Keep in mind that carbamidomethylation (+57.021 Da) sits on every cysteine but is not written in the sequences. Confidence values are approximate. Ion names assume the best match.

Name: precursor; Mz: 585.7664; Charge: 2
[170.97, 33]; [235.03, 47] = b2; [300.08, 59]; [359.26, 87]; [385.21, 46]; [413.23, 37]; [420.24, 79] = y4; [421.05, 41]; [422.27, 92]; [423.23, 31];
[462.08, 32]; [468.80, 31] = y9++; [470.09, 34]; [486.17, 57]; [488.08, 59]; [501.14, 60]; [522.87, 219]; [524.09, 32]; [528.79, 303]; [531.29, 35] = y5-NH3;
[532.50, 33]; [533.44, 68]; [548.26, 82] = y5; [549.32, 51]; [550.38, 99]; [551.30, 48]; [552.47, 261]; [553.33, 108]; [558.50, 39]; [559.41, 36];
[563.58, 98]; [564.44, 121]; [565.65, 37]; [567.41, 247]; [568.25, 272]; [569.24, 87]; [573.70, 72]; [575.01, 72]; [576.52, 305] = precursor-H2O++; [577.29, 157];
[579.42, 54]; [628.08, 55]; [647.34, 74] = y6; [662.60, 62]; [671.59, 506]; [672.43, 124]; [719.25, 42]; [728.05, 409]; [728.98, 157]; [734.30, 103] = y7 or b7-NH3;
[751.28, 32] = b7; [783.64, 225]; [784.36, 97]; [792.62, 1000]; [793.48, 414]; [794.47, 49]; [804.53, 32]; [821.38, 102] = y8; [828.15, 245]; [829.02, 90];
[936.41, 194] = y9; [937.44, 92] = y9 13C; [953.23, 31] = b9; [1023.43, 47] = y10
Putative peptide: FSDSSVQSDAK
Match probability: 90%
Modifications: none
Precursor error: -1.5 ppm
Cleavages seen: 7 of 10

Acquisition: The enzyme used for digestion was trypsin. Fragmented using CID. The fragment scans are low resolution (about ±0.5 m/z).